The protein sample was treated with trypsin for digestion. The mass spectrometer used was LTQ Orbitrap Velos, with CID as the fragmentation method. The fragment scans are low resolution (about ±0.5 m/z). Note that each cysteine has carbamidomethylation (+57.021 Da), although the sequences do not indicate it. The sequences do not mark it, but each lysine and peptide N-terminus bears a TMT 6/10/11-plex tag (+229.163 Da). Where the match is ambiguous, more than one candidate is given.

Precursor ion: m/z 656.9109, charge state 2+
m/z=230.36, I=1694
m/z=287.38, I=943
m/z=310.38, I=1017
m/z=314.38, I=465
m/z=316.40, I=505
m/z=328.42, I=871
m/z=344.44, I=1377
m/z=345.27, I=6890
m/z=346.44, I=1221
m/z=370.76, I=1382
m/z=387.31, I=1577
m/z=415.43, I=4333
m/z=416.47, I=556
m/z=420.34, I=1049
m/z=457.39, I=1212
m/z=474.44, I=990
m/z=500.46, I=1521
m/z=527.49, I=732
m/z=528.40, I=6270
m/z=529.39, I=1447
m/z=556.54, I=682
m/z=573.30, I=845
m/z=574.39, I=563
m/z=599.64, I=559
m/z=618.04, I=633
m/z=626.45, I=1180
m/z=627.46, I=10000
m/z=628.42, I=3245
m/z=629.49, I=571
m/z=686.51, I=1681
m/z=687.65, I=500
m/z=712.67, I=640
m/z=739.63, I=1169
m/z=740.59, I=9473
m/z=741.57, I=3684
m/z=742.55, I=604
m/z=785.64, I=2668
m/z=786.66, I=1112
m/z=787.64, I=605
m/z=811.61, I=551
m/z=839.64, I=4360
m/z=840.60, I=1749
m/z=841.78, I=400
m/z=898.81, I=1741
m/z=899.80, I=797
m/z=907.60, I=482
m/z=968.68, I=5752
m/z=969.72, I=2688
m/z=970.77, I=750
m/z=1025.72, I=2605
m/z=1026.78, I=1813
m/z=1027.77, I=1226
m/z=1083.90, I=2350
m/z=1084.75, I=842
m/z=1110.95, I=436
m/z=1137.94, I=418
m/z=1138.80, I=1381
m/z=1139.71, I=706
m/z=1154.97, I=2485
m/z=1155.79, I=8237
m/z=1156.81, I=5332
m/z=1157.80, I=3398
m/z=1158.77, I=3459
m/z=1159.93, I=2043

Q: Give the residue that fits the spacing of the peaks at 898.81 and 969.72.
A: The separation is 70.91, consistent with alanine (A) at residue mass 71.04.

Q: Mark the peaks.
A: 287.38 b1 or y5²⁺; 316.40 a2; 344.44 b2; 345.27 y3; 387.31 a3; 415.43 b3; 416.47 b3 13C; 457.39 y4-NH3; 474.44 y4; 500.46 a4; 528.40 b4; 529.39 b4 13C; 556.54 y5-NH3; 573.30 y5; 627.46 b5; 628.42 b5 13C; 686.51 y6; 687.65 y6 13C; 712.67 a6; 740.59 b6; 741.57 b6 13C; 785.64 y7; 786.66 y7 13C; 811.61 a7; 839.64 b7; 840.60 b7 13C; 898.81 y8; 899.80 y8 13C; 968.68 b8; 969.72 y9; 970.77 y9 13C; 1025.72 b9; 1138.80 b10; 1139.71 b10 13C

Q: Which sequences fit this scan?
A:
  GGAIVLVEGLR - near certain, 99%